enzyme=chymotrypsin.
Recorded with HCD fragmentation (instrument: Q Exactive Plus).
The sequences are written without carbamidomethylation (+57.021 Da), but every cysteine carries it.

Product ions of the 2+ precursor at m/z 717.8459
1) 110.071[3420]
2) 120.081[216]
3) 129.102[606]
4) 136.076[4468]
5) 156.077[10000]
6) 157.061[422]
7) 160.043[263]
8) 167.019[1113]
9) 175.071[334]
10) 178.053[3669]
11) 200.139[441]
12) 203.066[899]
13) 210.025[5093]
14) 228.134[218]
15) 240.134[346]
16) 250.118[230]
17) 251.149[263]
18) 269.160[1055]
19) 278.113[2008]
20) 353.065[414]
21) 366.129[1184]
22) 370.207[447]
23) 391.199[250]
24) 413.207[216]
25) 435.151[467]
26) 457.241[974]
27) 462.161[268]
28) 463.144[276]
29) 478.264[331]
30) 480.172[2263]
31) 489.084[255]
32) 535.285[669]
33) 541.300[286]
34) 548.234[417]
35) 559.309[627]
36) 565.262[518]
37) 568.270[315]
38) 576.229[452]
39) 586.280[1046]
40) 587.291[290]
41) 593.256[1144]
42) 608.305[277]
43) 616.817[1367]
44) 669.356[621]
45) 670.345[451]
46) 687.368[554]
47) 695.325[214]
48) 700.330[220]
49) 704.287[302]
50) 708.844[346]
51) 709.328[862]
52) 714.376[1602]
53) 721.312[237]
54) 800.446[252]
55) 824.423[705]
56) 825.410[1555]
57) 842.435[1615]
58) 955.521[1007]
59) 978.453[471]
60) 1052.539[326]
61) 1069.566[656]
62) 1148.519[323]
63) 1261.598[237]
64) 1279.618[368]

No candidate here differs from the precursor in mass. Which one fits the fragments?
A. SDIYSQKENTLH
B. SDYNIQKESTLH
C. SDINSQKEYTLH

(B)
Looking at matched b and y ions, we get 6 for A, 19 for B and 6 for C.

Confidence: 0.99
Peaks accounted for: {"156.077": "y1 +H", "269.160": "y2 +L", "370.207": "y3 +T", "457.241": "y4 +S", "586.280": "y5 +E", "714.376": "y6 +K", "842.435": "y7 +Q", "955.521": "y8 +I", "478.264": "y8²⁺", "1069.566": "y9 +N", "535.285": "y9²⁺", "616.817": "y10²⁺ +Y", "203.066": "b2 +SD", "366.129": "b3 +Y", "480.172": "b4 +N", "593.256": "b5 +I", "721.312": "b6 +Q", "978.453": "b8 +KE", "1279.618": "b11 +STL", "251.149": "y2-H2O", "568.270": "y5-H2O", "824.423": "y7-H2O", "825.410": "y7-NH3", "413.207": "y7-NH3²⁺", "1052.539": "y9-NH3", "608.305": "y10-NH3²⁺", "462.161": "b4-H2O", "463.144": "b4-NH3", "576.229": "b5-NH3", "704.287": "b6-NH3", "1148.519": "b10-H2O", "1261.598": "b11-H2O", "175.071": "a2", "565.262": "a5", "708.844": "precursor-H2O²⁺", "709.328": "precursor-NH3²⁺", "200.139": "int. NI-CO", "228.134": "int. NI", "250.118": "int. YN-CO", "278.113": "int. YN", "391.199": "int. YNI", "110.071": "imm(H)", "136.076": "imm(Y)"}